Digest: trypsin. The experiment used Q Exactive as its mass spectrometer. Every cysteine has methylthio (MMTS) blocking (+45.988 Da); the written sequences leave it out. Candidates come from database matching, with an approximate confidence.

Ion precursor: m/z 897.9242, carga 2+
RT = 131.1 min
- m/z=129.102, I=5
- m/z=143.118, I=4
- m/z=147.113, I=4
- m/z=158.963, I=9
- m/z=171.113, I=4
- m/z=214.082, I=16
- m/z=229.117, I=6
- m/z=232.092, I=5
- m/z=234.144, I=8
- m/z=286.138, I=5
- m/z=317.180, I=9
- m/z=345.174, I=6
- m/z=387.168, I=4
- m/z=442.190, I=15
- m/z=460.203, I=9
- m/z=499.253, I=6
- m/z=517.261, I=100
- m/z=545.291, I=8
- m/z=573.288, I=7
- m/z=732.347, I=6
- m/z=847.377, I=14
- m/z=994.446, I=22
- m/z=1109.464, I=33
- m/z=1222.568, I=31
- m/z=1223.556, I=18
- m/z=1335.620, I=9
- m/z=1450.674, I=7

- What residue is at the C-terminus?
  Lysine, symbol K.

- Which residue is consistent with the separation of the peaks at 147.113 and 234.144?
  It works out to 87.031, which fits serine (S) (residue mass 87.032).

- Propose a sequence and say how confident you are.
  SSGIDLLDFDSQPGESK (prob. 0.99)

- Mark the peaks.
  {"147.113": "y(1)", "234.144": "y(2)", "517.261": "y(5)", "732.347": "y(7)", "847.377": "y(8)", "994.446": "y(9)", "1109.464": "y(10)", "1222.568": "y(11)", "1335.620": "y(12)", "1450.674": "y(13)", "232.092": "b(3)", "345.174": "b(4)", "460.203": "b(5)", "573.288": "b(6)", "129.102": "y(1)-H2O", "499.253": "y(5)-H2O", "214.082": "b(3)-H2O", "442.190": "b(5)-H2O", "317.180": "a(4)", "545.291": "a(6)", "143.118": "internal-GI-CO", "171.113": "internal-GI", "229.117": "internal-ID", "286.138": "internal-GID"}

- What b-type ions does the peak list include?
  b3, b4, b5 and b6.

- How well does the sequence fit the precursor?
  theoretical_mz=897.9232; error=+1.1 ppm.

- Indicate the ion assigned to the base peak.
  The annotation at m/z 517.261 is y(5), which stands for the last 5 residues (PGESK), charge 1+.